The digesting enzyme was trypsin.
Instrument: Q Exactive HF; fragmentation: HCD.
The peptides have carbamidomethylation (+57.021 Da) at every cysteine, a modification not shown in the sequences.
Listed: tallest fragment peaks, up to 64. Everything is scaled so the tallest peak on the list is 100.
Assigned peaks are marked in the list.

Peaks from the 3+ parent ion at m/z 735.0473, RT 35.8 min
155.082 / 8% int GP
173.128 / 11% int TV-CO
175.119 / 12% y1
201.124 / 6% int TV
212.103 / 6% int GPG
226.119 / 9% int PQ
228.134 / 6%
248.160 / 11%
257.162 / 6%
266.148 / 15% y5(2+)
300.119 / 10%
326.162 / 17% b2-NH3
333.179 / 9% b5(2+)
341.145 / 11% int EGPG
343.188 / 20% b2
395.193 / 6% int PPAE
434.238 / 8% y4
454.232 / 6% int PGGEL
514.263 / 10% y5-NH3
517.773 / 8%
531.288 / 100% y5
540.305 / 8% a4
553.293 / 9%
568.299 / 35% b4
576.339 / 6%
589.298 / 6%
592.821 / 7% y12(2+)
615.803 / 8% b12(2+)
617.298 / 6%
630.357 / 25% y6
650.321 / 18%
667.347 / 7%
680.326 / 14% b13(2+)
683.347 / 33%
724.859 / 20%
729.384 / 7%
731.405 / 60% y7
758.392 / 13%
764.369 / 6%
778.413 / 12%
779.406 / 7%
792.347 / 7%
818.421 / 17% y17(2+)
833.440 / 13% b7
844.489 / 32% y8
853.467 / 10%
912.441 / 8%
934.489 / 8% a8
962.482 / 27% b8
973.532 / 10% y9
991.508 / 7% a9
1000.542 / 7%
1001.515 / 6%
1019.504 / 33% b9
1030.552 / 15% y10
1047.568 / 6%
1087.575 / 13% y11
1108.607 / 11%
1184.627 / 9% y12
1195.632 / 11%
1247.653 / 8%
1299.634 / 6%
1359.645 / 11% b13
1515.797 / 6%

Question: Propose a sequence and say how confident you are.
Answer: {"WRPQPPAEGPGGELTVPGTTR": 0.99}

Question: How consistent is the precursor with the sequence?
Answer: Error +0.9 ppm vs. calculated m/z 735.0467.

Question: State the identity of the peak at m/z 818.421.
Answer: The peak at m/z 818.421 is y17(2+): the last 17 residues (PPAEGPGGELTVPGTTR), charge 2+.

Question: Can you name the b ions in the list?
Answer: b2, b4, b5, b7, b8, b9, b12 and b13.

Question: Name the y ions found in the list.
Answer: y1, y4, y5, y6, y7, y8, y9, y10, y11, y12 and y17.